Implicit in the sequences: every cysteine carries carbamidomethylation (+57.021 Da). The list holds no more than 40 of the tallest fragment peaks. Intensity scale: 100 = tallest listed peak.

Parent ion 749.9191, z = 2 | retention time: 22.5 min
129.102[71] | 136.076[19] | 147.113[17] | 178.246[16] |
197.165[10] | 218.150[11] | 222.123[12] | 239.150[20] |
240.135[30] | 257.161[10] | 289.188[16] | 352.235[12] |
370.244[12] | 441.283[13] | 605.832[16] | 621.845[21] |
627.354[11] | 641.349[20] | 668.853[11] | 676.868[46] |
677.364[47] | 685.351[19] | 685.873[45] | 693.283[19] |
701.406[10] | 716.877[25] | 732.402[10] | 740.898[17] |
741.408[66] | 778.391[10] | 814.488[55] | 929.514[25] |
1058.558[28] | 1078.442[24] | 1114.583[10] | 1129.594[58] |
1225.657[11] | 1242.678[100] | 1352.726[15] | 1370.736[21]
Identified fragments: 147.113 y1; 218.150 y2; 289.188 y3; 701.406 y6; 814.488 y7; 929.514 y8; 1058.558 y9; 1129.594 y10; 1242.678 y11; 621.845 y11²⁺; 1370.736 y12; 685.873 y12²⁺; 257.161 b2; 370.244 b3; 441.283 b4; 685.351 b6; 605.832 b10²⁺; 641.349 b11²⁺; 1352.726 b12; 676.868 b12²⁺; 129.102 y1-H2O; 1225.657 y11-NH3; 677.364 y12-NH3²⁺; 239.150 b2-H2O; 240.135 b2-NH3; 352.235 b3-H2O; 741.408 precursor-NH3²⁺
Leading candidate: KQLAEDLRQQAAK
Confidence in the match: secure, 99%
Next best: none
PTMs: none
Monoisotopic mass: 1497.8263 Da
Precursor mass error: -1.8 ppm
Matched intensity: 81%
Bond coverage: 10 of 12
Source protein: Large ribosomal subunit protein bL9 (rplI, A0A2D3LKJ2)
Location: 45-57
Measured neutral mass: 1497.824 Da
Order not shown by the fragments: R8-Q10

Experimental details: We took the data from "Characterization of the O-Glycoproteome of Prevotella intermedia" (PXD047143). Sample organism: Prevotella intermedia ATCC 25611 = DSM 20706. Cells lysed and fractionated; SDS-PAGE into 12 gel segments, in-gel trypsin digestion; Dionex UHPLC with Orbitrap Fusion Lumos, FAIMS, HCD/CID/ETD/EThcD. Conditions of this sample: strain: ATCC 25611. Cleaved with trypsin. Instrument | Orbitrap Fusion Lumos.